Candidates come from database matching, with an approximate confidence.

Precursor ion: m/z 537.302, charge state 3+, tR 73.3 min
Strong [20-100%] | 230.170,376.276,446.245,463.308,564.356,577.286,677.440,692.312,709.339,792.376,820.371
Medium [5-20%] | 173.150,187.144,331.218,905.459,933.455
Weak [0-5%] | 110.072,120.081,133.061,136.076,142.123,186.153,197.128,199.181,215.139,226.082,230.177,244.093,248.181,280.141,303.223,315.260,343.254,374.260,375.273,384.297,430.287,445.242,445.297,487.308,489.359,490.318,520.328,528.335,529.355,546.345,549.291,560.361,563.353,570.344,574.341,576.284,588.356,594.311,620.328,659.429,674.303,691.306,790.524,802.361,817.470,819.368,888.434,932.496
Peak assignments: {"int IT-CO": 187.14, "int IT-H2O": 197.13, "int IT": 215.14, "intact tag": 230.17, "int DQ": 244.09, "a1": 303.22, "b1": 331.22, "y1": 376.28, "y2-H2O": 445.30, "b2": 446.25, "y2": 463.31, "y3-H2O": 546.35, "a3": 549.29, "y3": 564.36, "b3": 577.29, "y4-H2O": 659.43, "b4-H2O": 674.30, "y4": 677.44, "b4": 692.31, "y5": 790.52, "a5": 792.38, "b5-H2O": 802.36, "b5": 820.37, "a6": 905.46, "b6": 933.46}
Likeliest peptide: [TMT6plex]-TDMDQIITSK[TMT6plex] 0.99
Calculated mass: 1608.8799 Da
Intensity explained: 83%
Cleavages seen: 9 of 9
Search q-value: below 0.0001
Residues the ladder does not order: none

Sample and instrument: Sampled organism(s): Homo sapiens. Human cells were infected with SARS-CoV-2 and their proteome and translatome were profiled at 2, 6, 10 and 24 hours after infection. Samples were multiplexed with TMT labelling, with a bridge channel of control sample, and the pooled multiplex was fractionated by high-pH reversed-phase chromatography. Experimental condition: run type: fraction series; material: cells; fraction: 4. enzyme=trypsin. The instrument was Q Exactive HF, and the fragmentation method was HCD.